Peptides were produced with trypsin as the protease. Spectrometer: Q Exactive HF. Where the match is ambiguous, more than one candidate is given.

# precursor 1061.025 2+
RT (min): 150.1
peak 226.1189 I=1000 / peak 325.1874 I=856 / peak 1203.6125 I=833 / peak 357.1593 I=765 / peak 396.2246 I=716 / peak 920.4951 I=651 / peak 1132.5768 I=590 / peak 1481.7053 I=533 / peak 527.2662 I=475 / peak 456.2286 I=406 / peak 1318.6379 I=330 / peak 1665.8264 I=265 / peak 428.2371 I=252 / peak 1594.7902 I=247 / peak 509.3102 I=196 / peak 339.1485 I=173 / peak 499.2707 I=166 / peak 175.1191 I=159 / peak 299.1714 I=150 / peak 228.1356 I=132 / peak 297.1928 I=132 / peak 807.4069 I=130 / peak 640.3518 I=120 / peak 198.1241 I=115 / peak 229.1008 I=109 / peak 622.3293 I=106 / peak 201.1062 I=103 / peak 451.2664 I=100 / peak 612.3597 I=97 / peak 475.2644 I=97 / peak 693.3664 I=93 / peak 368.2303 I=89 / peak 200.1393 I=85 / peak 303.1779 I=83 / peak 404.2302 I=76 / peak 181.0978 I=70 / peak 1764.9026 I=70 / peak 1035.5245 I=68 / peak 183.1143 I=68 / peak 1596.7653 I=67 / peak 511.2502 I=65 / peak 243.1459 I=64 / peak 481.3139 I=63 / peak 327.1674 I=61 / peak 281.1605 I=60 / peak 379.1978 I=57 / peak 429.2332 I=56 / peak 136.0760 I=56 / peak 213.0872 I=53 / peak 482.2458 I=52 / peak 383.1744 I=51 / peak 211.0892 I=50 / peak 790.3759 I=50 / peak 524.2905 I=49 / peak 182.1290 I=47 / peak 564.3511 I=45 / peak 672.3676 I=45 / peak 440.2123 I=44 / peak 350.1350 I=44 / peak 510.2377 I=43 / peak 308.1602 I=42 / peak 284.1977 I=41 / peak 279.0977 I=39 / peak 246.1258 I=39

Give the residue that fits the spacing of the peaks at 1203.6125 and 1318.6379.
The observed gap, 115.0254, agrees with the residue mass of aspartate (D), 115.0269.

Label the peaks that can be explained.
175.1191,y1+
303.1779,y3+
404.2302,y4+
475.2644,y5+
622.3293,y6+
693.3664,y7+
807.4069,y8+
920.4951,y9+
1035.5245,y10+
1132.5768,y11+
1203.6125,y12+
1318.6379,y13+
1481.7053,y14+
1594.7902,y15+
1665.8264,y16+
1764.9026,y17+
229.1008,b2+
357.1593,b3+
456.2286,b4+
527.2662,b5+
640.3518,b6+
211.0892,b2-H2O+
339.1485,b3-H2O+
510.2377,b5-NH3+
201.1062,a2+
499.2707,a5+
198.1241,int PQ-CO
200.1393,int QV-CO
213.0872,int PD
226.1189,int PQ
228.1356,int QV
279.0977,int YD
284.1977,int VAI
299.1714,int QVA
325.1874,int PQV
350.1350,int YDA
396.2246,int PQVA
440.2123,int PDIN
509.3102,int PQVAI
511.2502,int PDINA
136.0760,Y immonium

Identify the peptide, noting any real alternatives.
MPQVAIYDAPDINAFATGAR, 99%

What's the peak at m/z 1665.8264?
Ion y16+ is the peak at m/z 1665.8264: the last 16 residues (AIYDAPDINAFATGAR), charge 1+.

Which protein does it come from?
Protease HtpX (htpX, B4ETJ0, Proteus mirabilis), residues 93 to 112.